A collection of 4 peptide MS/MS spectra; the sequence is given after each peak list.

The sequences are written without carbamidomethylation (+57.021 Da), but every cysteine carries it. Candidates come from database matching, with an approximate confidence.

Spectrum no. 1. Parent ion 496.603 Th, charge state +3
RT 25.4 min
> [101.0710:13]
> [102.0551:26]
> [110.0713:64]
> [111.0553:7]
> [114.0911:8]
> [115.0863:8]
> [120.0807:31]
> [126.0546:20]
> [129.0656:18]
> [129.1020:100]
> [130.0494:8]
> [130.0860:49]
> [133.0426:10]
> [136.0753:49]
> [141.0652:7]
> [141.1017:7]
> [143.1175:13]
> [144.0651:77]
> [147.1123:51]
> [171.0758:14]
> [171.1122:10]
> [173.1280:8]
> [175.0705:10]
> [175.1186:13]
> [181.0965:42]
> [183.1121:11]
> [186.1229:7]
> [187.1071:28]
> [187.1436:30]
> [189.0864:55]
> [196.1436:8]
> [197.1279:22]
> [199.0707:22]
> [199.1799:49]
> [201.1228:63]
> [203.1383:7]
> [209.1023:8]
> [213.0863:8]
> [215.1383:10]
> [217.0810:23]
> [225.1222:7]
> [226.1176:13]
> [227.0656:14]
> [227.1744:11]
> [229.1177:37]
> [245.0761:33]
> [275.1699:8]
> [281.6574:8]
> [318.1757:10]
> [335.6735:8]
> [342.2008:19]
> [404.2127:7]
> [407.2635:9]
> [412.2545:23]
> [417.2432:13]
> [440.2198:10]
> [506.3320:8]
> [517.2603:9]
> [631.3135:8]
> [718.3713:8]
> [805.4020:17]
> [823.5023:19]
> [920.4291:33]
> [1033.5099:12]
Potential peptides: {"ILDLIDSGKEEGAK": "secure, 99%"}
Molecular formula: C64H110N16O24
Bond coverage: 9 of 13
Protein match: Retinaldehyde dehydrogenase 3 (ALDH1A3, A0A9L0SS01)
Peak labels:
imm(E) 102.0551
y(1)-H2O 129.1020
y(1)-NH3 130.0860
y(1) 147.1123
a(2) 199.1799
y(2)-NH3 201.1228
b(2) 227.1744
y(3) 275.1699
b(3) 342.2008
y(4) 404.2127
y(10)^2 517.2603
y(12)^2 631.3135
y(7) 718.3713
y(8) 805.4020
y(9) 920.4291
y(10) 1033.5099

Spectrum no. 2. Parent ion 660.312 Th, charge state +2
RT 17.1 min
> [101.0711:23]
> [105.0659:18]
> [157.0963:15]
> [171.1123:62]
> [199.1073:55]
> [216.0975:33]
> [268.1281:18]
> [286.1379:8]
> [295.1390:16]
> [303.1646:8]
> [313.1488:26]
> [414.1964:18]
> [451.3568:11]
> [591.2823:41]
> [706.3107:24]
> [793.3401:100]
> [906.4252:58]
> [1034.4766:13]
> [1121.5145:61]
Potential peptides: {"TPSQLSDNSSRQ": "secure, 99%"}
Molecular formula: C51H86N18O23
Bond coverage: 6 of 11
Peak labels:
imm(Q) 101.0711
a(2) 171.1123
b(2) 199.1073
int. SQ 216.0975
b(3)-H2O 268.1281
b(3) 286.1379
int. PSQ-H2O 295.1390
int. PSQ 313.1488
b(4) 414.1964
y(5) 591.2823
y(6) 706.3107
y(7) 793.3401
y(8) 906.4252
y(9) 1034.4766
y(10) 1121.5145

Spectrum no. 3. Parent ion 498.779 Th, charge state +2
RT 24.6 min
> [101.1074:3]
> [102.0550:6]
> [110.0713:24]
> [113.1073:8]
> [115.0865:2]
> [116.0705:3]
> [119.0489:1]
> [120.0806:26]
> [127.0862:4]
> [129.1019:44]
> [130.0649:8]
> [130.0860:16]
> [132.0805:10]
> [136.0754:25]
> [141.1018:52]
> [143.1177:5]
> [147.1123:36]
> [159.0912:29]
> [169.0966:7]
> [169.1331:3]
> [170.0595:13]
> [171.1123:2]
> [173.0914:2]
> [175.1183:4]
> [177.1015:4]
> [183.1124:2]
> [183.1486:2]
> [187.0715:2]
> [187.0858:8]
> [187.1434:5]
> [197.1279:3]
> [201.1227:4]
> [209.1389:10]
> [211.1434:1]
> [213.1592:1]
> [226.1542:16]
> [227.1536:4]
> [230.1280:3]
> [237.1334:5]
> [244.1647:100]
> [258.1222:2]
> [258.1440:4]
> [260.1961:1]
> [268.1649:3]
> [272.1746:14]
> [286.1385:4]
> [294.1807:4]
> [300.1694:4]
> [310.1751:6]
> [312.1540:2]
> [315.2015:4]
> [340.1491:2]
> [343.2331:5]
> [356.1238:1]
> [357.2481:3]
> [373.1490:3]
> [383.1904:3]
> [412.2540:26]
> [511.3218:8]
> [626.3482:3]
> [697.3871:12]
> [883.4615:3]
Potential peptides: {"IWADVPAPK": "secure, 99%"}
Molecular formula: C48H73N11O12
Bond coverage: 8 of 8
Protein match: Alpha-aminoadipic semialdehyde dehydrogenase (ALDH7A1, A0A9L0R3Y5)
Peak labels:
imm(K) 101.1074
y(1)-H2O 129.1019
y(1)-NH3 130.0860
int. PA-CO 141.1018
y(1) 147.1123
imm(W) 159.0912
int. PA 169.0966
int. VP-CO 169.1331
int. AD 187.0715
int. VP 197.1279
y(2)-H2O 226.1542
int. WA-CO 230.1280
y(2) 244.1647
int. WA 258.1222
int. VPA 268.1649
a(2) 272.1746
int. ADV 286.1385
b(2) 300.1694
int. DVP 312.1540
y(3) 315.2015
int. WAD 373.1490
int. ADVP 383.1904
y(4) 412.2540
y(5) 511.3218
y(6) 626.3482
y(7) 697.3871
y(8) 883.4615

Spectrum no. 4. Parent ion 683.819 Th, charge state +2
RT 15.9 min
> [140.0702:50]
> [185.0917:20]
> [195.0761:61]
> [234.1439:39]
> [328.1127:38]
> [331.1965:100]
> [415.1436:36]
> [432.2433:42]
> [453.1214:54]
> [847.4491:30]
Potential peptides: {"ETDSSSASAVTPSK": "probable, 90%"}
Molecular formula: C54H91N15O26
Bond coverage: 4 of 13
Protein match: Ubiquitin carboxyl-terminal hydrolase (USP14, A0A5F5PED6)
Peak labels:
int. PS 185.0917
y(2) 234.1439
b(3)-H2O 328.1127
y(3) 331.1965
b(4)-H2O 415.1436
y(4) 432.2433
y(9) 847.4491

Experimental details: Organism of origin: Equus caballus. Synovial fluid from horses with varying osteoarthritis severity was analysed by label-free proteomics, both native and after ProteoMiner depletion. The study aims to find protein markers that stratify osteoarthritis severity. The peptides result from digestion with trypsin. The spectra were recorded on Q Exactive.